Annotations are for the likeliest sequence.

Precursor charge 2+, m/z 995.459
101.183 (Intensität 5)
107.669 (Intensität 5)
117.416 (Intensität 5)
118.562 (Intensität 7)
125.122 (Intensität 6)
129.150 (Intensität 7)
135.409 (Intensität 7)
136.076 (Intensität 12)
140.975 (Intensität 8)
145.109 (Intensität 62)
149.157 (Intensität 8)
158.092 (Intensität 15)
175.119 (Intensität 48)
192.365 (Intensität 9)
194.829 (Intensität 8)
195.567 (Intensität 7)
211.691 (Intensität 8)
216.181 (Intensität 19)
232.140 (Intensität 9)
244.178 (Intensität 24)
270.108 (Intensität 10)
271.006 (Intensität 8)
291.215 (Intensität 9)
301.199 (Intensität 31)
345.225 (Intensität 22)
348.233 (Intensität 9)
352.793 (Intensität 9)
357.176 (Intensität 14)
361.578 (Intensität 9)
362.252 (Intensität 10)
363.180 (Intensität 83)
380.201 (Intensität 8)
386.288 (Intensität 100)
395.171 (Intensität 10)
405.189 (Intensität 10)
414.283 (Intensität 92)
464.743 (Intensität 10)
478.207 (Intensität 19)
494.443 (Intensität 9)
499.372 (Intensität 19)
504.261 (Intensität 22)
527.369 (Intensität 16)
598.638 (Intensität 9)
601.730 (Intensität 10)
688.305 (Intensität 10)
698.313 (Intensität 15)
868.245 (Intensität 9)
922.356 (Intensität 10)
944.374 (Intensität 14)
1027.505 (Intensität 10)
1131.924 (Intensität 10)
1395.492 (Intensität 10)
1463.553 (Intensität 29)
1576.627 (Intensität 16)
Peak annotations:
136.076  Imm-Y
145.109  cleaved tag
158.092  y1-NH3
175.119  y1
216.181  a1
232.140  y2
244.178  b1
301.199  b2
363.180  y3
386.288  a3
414.283  b3
478.207  y4
499.372  a4
527.369  b4
944.374  y8
1463.553  y13
1576.627  y14
Rank 1: [iTRAQ4plex]-VGLIGSC[Carbamidomethyl]TNSSYEDMGR (prob. 0.99)
Matched intensity: 63%
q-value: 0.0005
Residues the ladder does not order: G5-N9, S10-E13

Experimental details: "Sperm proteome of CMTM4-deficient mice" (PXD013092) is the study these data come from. Source organism: Mus musculus. Recorded for this sample: material: sperm; itraq mix: Cmtm4 knockout and wild type. Proteins were digested with trypsin. Instrument = Q Exactive.